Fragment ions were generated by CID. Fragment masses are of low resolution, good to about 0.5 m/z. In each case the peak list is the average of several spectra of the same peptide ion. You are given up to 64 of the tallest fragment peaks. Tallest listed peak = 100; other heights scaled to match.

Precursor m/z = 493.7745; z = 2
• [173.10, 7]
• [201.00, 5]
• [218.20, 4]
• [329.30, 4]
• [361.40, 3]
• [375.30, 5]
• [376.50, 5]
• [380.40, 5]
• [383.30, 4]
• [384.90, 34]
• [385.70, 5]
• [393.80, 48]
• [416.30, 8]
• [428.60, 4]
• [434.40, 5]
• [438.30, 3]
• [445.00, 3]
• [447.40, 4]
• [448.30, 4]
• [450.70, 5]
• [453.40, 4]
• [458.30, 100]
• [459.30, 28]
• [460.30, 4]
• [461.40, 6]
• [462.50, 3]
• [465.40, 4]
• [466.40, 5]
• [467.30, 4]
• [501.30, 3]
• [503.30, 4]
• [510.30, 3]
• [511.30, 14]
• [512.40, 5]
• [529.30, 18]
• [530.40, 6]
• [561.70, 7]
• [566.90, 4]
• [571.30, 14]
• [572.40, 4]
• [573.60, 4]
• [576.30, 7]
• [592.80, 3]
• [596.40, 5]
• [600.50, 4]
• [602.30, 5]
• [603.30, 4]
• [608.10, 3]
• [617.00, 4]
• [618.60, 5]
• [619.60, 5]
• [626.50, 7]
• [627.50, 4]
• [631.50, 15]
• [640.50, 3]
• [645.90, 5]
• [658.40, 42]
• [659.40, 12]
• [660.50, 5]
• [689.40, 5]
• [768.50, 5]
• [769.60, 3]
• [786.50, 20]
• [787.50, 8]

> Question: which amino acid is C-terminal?
Arginine, written R.

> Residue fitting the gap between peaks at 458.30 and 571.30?
A difference of 113.00 is observed; it matches leucine or isoleucine (L/I), residue mass 113.08.

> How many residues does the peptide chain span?
8 amino acid residues.

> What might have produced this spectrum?
SLQSLPWR
P(correct): 99%

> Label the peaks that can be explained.
a2 = 173.10 | b3 = 329.30 | y6-H2O²⁺ = 384.90 | y6²⁺ = 393.80 | b4 = 416.30 | y3 = 458.30 | y3 M+1 = 459.30 | b5-H2O = 511.30 | b5 = 529.30 | b5 M+1 = 530.40 | y4 = 571.30 | y4 M+1 = 572.40 | y5 = 658.40 | y5 M+1 = 659.40 | y6-H2O = 768.50 | y6 = 786.50 | y6 M+1 = 787.50

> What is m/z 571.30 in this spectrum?
m/z 571.30, ion y4, the last 4 residues (LPWR), charge 1+.

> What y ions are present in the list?
y3, y4, y5 and y6.

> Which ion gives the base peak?
That's y3 at m/z 458.30, in other words the last 3 residues (PWR), charge 1+.

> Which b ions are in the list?
b3, b4 and b5.